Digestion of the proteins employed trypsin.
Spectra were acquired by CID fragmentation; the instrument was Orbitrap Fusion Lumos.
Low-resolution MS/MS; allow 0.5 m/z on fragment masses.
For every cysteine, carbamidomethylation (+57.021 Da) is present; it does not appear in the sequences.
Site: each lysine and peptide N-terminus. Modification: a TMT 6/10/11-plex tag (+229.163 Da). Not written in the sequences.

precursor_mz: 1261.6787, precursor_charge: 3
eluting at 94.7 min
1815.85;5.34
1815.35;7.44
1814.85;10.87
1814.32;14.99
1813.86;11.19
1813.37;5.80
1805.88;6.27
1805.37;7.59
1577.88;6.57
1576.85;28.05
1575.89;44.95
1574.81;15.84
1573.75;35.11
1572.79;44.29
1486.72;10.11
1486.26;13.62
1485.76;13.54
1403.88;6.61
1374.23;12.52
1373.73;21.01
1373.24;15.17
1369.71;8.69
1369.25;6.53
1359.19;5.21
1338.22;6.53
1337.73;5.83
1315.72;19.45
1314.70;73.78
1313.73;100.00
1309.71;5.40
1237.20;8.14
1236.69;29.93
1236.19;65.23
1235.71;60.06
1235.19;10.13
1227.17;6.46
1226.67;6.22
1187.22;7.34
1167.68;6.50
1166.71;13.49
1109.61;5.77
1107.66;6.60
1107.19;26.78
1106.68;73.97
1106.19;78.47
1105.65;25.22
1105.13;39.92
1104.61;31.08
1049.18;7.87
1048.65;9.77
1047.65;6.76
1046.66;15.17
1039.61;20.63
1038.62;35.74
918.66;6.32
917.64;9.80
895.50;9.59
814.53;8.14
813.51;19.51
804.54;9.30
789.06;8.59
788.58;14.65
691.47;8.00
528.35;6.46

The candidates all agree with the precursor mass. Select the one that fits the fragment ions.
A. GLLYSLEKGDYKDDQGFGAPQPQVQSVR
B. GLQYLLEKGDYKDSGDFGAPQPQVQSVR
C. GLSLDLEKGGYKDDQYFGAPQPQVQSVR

Pick B, GLQYLLEKGDYKDSGDFGAPQPQVQSVR. Series b and y, matched ions: 11 for A, 24 for B and 14 for C.

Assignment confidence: 0.99
Peak identities: b3 at 528.35, b4 at 691.47, b10^2+ at 788.58, b5 at 804.54, y7 at 813.51, y7 isotope at 814.53, b6 at 917.64, b6 isotope at 918.66, y9 at 1038.62, y9 isotope at 1039.61, b7 at 1046.66, b7 isotope at 1047.65, b12^2+ at 1048.65, y18^2+ at 1104.61, b13^2+ at 1106.19, y10 at 1109.61, y11 at 1166.71, y11 isotope at 1167.68, b16-H2O^2+ at 1226.67, b16^2+ at 1235.71, b17^2+ at 1309.71, y12 at 1313.73, y12 isotope at 1314.70, b18^2+ at 1337.73, y21^2+ at 1369.71, b19^2+ at 1373.73, b8 at 1403.88, y14 at 1485.76, b21^2+ at 1486.26, y15 at 1572.79, y15 isotope at 1573.75, b10 at 1575.89, b10 isotope at 1576.85